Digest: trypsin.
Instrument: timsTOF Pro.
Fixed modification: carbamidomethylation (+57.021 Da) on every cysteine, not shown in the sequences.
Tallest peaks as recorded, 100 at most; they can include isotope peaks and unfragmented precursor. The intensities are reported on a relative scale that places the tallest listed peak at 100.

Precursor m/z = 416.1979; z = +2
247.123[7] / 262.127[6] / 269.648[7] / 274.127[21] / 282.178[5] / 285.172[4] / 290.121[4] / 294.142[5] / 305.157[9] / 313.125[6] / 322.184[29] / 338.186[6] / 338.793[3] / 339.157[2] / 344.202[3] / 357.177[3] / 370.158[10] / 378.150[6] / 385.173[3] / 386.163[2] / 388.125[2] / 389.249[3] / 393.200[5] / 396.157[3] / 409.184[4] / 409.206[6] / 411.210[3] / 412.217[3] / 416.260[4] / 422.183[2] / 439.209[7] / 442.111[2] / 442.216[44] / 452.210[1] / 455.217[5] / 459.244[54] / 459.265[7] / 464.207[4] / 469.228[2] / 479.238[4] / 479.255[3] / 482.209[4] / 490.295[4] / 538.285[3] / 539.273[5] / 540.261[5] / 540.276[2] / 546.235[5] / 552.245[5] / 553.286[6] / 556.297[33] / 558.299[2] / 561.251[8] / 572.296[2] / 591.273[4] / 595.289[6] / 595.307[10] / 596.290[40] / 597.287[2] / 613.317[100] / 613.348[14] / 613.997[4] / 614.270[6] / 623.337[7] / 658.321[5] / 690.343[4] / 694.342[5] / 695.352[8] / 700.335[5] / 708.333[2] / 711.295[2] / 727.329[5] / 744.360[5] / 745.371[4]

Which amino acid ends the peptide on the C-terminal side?
Arginine, R.

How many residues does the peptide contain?
7 amino acid residues.

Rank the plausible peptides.
1) SMGPHFR, probability 0.98

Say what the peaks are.
322.184 -> y2 +FR, 459.244 -> y3 +H, 556.297 -> y4 +P, 613.317 -> y5 +G, 744.360 -> y6 +M, 305.157 -> y2-NH3, 442.216 -> y3-NH3, 538.285 -> y4-H2O, 539.273 -> y4-NH3, 596.290 -> y5-NH3, 727.329 -> y6-NH3, 439.209 -> int. GPHF, 540.276 -> y4-NH3 13C

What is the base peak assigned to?
m/z 613.317 is y5: the last 5 residues (GPHFR), charge 1+.